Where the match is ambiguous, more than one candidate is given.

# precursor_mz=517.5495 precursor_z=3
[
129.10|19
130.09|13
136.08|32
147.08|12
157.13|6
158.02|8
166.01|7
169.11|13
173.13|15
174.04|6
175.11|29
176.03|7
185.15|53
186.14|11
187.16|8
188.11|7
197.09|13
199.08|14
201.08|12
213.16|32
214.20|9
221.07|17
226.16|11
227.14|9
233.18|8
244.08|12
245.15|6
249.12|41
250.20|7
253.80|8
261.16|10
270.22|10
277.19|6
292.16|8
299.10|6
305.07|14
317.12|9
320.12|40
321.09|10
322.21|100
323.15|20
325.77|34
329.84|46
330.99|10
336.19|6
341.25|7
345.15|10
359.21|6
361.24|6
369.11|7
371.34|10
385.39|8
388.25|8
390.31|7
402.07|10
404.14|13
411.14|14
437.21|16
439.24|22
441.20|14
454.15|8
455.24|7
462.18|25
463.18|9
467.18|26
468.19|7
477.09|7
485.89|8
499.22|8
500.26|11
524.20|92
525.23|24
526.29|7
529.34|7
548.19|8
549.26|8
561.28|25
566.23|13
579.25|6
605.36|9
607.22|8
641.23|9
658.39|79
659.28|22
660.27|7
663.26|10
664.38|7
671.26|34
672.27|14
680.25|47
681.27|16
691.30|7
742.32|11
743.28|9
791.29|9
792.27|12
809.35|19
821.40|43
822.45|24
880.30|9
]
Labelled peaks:
y1-H2O 157.13
y1 175.11
a2 221.07
b2 249.12
a3 292.16
b3 320.12
y2 322.21
b6++ 336.19
y3 437.21
a4 439.24
b4 467.18
b4 iso1 468.19
b5 524.20
b5 iso1 525.23
y4-H2O 548.19
y4 566.23
y5-NH3 663.26
b6 671.26
b6 iso1 672.27
y5 680.25
y5 iso1 681.27
b7 742.32
y6 809.35
y7 880.30
Possible peptides:
  [Gln->pyro-Glu]-QHAFGM[Oxidation]AENEDFR (99%)
Modifications: cyclisation to pyroglutamate on the N-terminus and oxidation on M6
Calculated mass: 1549.6256 Da
Error: +0.7 ppm
Source protein: Synapsin-2 (Syn2, Q63537)
Residues: 188-200
Neutral mass: 1549.627 Da
Stretches of unproven order: Q1-H2

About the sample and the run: Taxonomy: Rattus norvegicus. Conditions of this sample: strain: Sprague Dawley; material: ventral tegmental area tissue; extract: RIPA lysate, SDS-PAGE in-gel trypsin digest. Source instrument: Orbitrap Fusion Lumos. Fragment tolerance: 0.5 m/z.